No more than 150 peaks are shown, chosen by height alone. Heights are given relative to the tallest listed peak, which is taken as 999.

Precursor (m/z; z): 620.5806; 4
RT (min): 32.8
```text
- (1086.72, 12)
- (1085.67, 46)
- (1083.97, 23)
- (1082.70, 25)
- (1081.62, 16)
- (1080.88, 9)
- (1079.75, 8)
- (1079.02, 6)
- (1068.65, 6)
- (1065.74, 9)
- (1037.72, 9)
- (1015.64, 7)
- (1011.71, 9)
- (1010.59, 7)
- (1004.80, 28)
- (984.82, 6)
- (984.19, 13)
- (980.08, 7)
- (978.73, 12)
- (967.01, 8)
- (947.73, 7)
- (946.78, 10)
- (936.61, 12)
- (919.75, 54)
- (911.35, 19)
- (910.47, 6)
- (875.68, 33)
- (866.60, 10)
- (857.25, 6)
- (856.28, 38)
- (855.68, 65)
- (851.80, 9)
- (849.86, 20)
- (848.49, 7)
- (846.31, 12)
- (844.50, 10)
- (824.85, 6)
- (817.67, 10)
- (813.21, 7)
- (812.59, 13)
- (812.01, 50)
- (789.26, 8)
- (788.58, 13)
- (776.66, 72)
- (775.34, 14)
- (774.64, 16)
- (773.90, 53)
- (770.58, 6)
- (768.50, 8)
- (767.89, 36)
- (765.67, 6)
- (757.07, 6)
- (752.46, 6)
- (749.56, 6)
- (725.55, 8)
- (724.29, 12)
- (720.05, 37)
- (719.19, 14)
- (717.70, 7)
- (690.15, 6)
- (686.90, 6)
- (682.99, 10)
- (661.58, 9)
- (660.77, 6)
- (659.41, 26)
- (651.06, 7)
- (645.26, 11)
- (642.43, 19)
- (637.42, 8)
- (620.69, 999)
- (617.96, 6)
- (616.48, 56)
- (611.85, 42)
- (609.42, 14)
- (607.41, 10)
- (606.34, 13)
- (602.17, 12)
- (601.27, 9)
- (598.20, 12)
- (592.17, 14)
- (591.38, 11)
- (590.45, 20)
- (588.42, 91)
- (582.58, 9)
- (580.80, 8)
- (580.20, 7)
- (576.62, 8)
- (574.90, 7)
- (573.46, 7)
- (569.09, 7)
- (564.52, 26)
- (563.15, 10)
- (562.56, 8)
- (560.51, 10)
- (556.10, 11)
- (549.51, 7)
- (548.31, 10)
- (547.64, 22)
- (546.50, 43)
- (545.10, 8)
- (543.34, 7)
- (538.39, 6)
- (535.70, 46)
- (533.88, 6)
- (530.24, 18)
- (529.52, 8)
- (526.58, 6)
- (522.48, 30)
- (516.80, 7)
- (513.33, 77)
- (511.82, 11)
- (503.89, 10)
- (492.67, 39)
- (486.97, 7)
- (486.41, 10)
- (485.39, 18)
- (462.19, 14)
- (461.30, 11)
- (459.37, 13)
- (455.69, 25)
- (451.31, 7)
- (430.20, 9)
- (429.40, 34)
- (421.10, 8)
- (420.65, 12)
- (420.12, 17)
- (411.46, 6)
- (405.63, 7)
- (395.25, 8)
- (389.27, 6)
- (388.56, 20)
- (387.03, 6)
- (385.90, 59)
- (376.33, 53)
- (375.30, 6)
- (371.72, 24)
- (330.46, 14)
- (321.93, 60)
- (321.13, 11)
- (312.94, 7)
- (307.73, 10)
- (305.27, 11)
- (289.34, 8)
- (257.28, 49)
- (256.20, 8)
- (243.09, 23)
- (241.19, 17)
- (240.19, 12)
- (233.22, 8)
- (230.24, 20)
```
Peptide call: [TMTpro]-AHEQSADK[TMTpro]ESELSAVNR
P(correct): 99%
Competing matches: none
Error: -1.1 ppm
Matched intensity: 24%
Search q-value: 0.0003
Organism: Mus musculus
Neutral mass: 2478.293 Da
Stretches of unproven order: N16-R17
Labelled peaks:
  289.34 y2
  388.56 y3
  459.37 y4
  546.50 y5
  659.41 y6
  788.58 y7
  875.68 y8
  1004.80 y9
  719.19 y10^2
  776.66 y11^2
  812.01 y12^2
  855.68 y13^2
  919.75 y14^2
  984.19 y15^2
  376.33 b1
  513.33 b2
  257.28 b2^2
  321.93 b3^2
  385.90 b4^2
  522.48 b7^2
  616.48 precursor-H2O^4

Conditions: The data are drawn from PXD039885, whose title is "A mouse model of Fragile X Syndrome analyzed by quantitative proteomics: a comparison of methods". The specimen is from Mus musculus. Experimental condition: material: cerebellum; tmt mix: wild type and Fmr1 knockout. The digestion used trypsin. Spectra from Orbitrap Eclipse, fragmentation method HCD. Fragment masses are of low resolution, good to about 0.5 m/z.